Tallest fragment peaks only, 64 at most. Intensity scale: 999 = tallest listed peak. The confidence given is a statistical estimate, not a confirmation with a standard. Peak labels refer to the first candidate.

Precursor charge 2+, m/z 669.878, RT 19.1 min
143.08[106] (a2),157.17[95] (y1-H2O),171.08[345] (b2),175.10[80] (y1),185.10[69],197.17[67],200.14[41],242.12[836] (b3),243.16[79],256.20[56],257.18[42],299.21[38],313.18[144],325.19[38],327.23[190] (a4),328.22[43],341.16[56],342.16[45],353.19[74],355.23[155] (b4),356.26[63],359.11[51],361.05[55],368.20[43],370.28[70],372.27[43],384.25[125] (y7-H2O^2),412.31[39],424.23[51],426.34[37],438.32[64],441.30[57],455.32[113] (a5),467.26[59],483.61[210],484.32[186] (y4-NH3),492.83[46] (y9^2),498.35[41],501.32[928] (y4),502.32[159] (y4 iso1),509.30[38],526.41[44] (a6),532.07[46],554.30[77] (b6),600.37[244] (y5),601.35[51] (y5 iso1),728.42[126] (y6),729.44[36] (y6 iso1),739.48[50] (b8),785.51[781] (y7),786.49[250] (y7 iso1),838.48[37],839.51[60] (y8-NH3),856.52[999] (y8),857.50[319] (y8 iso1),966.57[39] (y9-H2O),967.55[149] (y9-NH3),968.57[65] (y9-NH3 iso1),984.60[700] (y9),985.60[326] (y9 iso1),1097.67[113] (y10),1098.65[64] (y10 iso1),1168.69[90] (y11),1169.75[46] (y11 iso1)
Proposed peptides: {"VAALQAGQVPTQR": "confident"}
Modifications: none; Elemental formula: C57H99N19O18; Theoretical neutral mass: 1337.7415 Da; Bond coverage: 9 of 12; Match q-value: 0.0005; Protein match: Endoglucanase F (celCCF, P37698); Location: 623-635; Neutral mass: 1337.741 Da; Peptide ends: one end was not made by the enzyme; Residues whose order the peaks leave open: V1-A2, P10-Q12

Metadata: Sample conditions: organism: Ruminiclostridium cellulolyticum + Desulfovibrio vulgaris + Methanospirillum hungatei + Methanosaeta concilii; strain: H10 + Hildenborough + JF-1 + GP6; material: cells (quad-culture cell pellet); medium: modified VM medium with 10 g/L cellulose. The proteins were cleaved with trypsin. Tandem mass spectra were obtained on LTQ Orbitrap Elite by means of HCD fragmentation. Expect fragment mass errors of up to 0.5 m/z.